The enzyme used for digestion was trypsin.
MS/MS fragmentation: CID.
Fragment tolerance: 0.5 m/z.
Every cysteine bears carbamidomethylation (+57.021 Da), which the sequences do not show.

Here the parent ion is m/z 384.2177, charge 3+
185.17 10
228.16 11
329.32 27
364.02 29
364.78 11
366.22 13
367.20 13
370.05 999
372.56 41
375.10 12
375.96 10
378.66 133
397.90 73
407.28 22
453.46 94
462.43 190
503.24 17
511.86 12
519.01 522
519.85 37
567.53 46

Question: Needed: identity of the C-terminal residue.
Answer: K, lysine.

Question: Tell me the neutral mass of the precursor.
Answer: Applying (m/z − 1.00728) × 3 yields 1149.631 Da.

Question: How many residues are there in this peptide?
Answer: It contains 9 residues.

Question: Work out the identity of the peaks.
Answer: [(407.28, "y3 +LFK"), (397.90, "y6²⁺ +HIH"), (462.43, "y7²⁺ +E"), (519.01, "y8²⁺ +L"), (372.56, "b6²⁺"), (453.46, "y7-H2O²⁺"), (378.66, "p-H2O³⁺")]

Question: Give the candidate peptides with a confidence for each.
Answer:
1. (carb)-ALEHIHLFK - 85%

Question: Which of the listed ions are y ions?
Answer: y3, y6, y7 and y8.

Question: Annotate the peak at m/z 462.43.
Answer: At m/z 462.43 the ion is y7²⁺, which denotes the last 7 residues (EHIHLFK), charge 2+.

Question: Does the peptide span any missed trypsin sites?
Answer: Missed sites: 0.